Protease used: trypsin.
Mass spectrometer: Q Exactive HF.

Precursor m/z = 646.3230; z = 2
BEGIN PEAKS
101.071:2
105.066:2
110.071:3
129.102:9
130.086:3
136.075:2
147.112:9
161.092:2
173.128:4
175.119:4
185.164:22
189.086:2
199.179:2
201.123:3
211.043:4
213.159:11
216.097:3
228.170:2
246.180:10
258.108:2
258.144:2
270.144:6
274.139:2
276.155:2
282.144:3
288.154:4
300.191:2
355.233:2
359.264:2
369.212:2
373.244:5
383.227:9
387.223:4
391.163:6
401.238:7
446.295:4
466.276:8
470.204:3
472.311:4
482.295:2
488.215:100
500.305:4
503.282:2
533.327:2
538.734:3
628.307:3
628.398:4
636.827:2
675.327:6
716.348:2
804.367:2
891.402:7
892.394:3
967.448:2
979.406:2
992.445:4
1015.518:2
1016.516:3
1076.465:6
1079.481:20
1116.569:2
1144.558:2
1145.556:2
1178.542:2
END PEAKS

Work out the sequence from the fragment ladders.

For precursor m/z 646.3230 and charge 2+: neutral mass 1290.631 Da.

y ladder (C-terminus first), start = water + proton (19.018):
y1 147.112: +128.094 = K
y2 246.180: +99.068 = V
y4 503.282: +257.102 = possibly A + W, or C(+57.02) + P, or E + Q
y6 675.327: +172.045 = possibly D + G
y7 804.367: +129.040 = E
y8 891.402: +87.035 = S
y9 992.445: +101.043 = T
y10 1079.481: +87.036 = S
y11 1178.542: +99.061 = V
Last y ion to whole peptide (MH+): 113.10 = L/I

From the N-terminus, the b series, with one proton (1.007) as its origin:
b2 213.159: +212.152 = possibly L/I + V
b3 300.191: +87.032 = S
b4 401.238: +101.047 = T

Partial sequence: LVSTSE[172.045][257.102]VK. Read L as L or I.

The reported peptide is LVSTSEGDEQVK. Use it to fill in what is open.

172.045 = GD (calculated 172.048)
257.102 = EQ (calculated 257.101)
Its calculated mass is 1290.630 Da, and the precursor gives 1290.631.

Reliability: very high
Labelled peaks:
immonium Q	101.07
y1-H2O+	129.10
y1-NH3+	130.09
y1+	147.11
int ST-CO	161.09
a2+	185.16
int ST	189.09
b2+	213.16
y2-H2O+	228.17
y2+	246.18
int EQ	258.11
int VST-H2O	270.14
int VST	288.15
b3+	300.19
a4+	373.24
b4-H2O+	383.23
b4+	401.24
y9-NH3++	488.22
y4+	503.28
y6+	675.33
y7+	804.37
y8+	891.40
y9+	992.45
y10+	1079.48
y11+	1178.54